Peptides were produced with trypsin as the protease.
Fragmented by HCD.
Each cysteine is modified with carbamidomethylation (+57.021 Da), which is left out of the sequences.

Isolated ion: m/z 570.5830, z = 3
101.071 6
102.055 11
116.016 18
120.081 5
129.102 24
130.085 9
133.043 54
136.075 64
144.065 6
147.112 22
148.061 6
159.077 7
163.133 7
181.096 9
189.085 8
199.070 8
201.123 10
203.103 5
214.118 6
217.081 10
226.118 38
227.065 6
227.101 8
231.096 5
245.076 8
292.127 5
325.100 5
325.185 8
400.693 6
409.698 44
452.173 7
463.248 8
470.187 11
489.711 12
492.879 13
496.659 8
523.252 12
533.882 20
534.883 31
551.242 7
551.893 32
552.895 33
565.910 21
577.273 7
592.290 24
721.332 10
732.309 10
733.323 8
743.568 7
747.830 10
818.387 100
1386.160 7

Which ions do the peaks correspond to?
imm Q at 101.071, a(1) at 102.055, y(1)-H2O at 129.102, y(1)-NH3 at 130.085, imm C(cam) at 133.043, imm Y at 136.075, y(1) at 147.112, int(TG) at 159.077, int(ET-CO) at 203.103, a(2) at 217.081, int(PQ) at 226.118, b(2)-H2O at 227.065, int(PE) at 227.101, int(ET) at 231.096, b(2) at 245.076, int(PQV) at 325.185, y(8)-H2O 2+ at 400.693, y(8) 2+ at 409.698, b(4)-H2O at 452.173, y(5) at 463.248, b(4) at 470.187, y(9) 2+ at 489.711, b(5)-H2O at 551.242, y(6) at 592.290, y(7) at 721.332, b(6) at 732.309, y(13) 2+ at 733.323, y(8) at 818.387

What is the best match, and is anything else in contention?
EDPQVYCPEETGGTK [very high]

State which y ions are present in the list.
y1, y5, y6, y7, y8, y9 and y13.

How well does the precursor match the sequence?
Referenced to the computed m/z of 570.5823, the error is +1.3 ppm.